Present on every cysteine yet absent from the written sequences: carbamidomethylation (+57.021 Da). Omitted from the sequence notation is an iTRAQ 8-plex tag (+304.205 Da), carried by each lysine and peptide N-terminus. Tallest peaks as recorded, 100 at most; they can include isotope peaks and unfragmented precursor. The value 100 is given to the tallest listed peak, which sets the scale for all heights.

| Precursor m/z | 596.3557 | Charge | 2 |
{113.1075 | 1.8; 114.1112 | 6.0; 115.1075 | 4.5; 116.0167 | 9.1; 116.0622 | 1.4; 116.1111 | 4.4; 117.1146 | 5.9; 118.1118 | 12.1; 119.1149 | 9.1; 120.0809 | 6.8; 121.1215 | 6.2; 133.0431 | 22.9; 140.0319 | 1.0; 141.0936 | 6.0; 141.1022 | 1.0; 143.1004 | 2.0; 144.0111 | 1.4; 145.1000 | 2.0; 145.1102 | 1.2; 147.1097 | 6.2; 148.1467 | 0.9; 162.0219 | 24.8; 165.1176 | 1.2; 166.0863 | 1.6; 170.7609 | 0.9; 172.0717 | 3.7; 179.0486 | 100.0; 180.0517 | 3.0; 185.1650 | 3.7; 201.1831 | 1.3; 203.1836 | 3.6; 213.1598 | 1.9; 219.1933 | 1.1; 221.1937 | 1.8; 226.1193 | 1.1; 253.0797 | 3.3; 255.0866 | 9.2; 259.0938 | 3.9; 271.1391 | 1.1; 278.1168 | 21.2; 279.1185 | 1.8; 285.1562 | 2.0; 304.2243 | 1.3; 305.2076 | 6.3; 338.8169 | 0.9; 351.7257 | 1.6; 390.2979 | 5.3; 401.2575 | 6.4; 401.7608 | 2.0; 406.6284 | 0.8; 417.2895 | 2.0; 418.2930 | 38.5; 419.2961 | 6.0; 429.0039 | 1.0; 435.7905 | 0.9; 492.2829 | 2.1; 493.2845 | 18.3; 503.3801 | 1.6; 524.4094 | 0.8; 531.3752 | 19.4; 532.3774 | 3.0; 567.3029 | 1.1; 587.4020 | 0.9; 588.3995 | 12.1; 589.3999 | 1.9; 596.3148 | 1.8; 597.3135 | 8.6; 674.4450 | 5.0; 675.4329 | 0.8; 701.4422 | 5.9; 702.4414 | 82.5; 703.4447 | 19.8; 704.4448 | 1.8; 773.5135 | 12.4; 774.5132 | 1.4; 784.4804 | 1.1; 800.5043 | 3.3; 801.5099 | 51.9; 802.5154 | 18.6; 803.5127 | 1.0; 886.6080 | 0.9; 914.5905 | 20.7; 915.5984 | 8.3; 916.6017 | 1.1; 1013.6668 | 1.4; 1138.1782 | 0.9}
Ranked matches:
#1 LLGNVLVC (confident, 99%)
Elemental formula: C46[13C]7H94N13[15N]O14S
Theoretical neutral mass: 1190.7000 Da
Mass error: -2.6 ppm
Explained intensity: 77%
Bonds covered: 7 of 7
Neutral mass: 1190.697 Da
Peptide ends: one end was not made by the enzyme
Order not fixed by the main ion series: none
Annotated peaks: 113.1075 (reporter ion), 114.1112 (reporter ion), 115.1075 (reporter ion), 116.1111 (reporter ion), 117.1146 (reporter ion), 118.1118 (reporter ion), 119.1149 (reporter ion), 121.1215 (reporter ion), 133.0431 (imm C(cam)), 172.0717 (internal GN), 179.0486 (y1), 180.0517 (y1 isotope), 185.1650 (internal VL-CO), 213.1598 (internal VL), 271.1391 (internal GNV), 278.1168 (y2), 279.1185 (y2 isotope), 285.1562 (internal LGN), 390.2979 (a1), 418.2930 (b1), 419.2961 (b1 isotope), 503.3801 (a2), 531.3752 (b2), 532.3774 (b2 isotope), 588.3995 (b3), 589.3999 (b3 isotope), 674.4450 (a4), 702.4414 (b4), 703.4447 (b4 isotope), 704.4448 (b4 2nd isotope), 773.5135 (a5), 774.5132 (a5 isotope), 784.4804 (b5-NH3), 801.5099 (b5), 802.5154 (b5 isotope), 803.5127 (b5 2nd isotope), 914.5905 (b6), 915.5984 (b6 isotope), 916.6017 (b6 2nd isotope), 1013.6668 (b7)

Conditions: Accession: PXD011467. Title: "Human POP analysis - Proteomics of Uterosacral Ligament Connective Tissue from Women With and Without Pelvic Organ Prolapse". This sample is of Homo sapiens origin. The digesting enzyme was trypsin. For these measurements the instrument was Q Exactive.